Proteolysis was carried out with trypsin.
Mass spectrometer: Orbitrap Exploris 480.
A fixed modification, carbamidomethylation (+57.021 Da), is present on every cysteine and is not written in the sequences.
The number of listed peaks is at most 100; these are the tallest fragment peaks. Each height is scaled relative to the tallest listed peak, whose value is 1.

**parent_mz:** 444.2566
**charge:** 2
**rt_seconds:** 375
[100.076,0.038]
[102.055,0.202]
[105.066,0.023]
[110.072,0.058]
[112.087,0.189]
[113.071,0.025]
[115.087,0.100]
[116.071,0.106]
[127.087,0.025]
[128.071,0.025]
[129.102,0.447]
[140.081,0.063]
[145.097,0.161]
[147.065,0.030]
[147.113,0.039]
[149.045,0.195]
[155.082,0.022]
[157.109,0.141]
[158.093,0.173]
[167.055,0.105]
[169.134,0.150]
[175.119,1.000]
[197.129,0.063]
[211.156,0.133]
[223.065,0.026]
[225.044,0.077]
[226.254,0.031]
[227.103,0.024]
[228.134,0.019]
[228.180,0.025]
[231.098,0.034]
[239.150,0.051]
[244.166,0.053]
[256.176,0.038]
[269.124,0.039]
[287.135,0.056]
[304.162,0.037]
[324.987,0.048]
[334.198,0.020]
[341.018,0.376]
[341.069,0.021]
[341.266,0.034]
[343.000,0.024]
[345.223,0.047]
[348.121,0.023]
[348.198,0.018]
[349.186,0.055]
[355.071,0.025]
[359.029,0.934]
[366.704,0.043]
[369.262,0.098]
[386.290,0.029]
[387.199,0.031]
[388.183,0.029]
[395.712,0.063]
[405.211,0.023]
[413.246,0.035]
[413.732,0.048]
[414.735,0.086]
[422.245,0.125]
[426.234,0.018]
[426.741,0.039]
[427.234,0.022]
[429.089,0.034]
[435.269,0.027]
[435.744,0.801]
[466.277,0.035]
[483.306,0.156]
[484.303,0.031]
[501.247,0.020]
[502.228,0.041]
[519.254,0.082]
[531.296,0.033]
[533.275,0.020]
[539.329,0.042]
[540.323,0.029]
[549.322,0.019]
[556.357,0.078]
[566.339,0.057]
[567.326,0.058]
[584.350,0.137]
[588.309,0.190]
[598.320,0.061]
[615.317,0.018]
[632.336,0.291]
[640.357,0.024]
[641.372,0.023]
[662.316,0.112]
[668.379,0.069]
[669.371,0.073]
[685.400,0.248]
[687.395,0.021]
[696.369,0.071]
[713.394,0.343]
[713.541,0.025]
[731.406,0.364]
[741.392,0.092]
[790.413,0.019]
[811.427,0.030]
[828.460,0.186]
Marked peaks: 102.055 -> immonium E, 112.087 -> immonium R-NH3, 157.109 -> y1-H2O, 158.093 -> y1-NH3, 175.119 -> y1, 228.180 -> a2, 239.150 -> b2-NH3, 256.176 -> b2, 287.135 -> y2-NH3, 304.162 -> y2, 341.266 -> a3, 348.198 -> b6-H2O²⁺, 369.262 -> b3, 387.199 -> y3-H2O, 388.183 -> y3-NH3, 405.211 -> y3, 435.744 -> precursor-NH3²⁺, 466.277 -> b4-NH3, 483.306 -> b4, 501.247 -> y4-H2O, 502.228 -> y4-NH3, 519.254 -> y4, 556.357 -> a5, 566.339 -> b5-H2O, 567.326 -> b5-NH3, 584.350 -> b5, 632.336 -> y5, 685.400 -> a6, 696.369 -> b6-NH3, 713.394 -> b6, 731.406 -> y6
Leading candidate: RVLNTER
Match confidence: almost certain, 99%
Precursor mass error: +0.2 ppm; Cleavages seen: 6 of 6; Residues the ladder does not order: none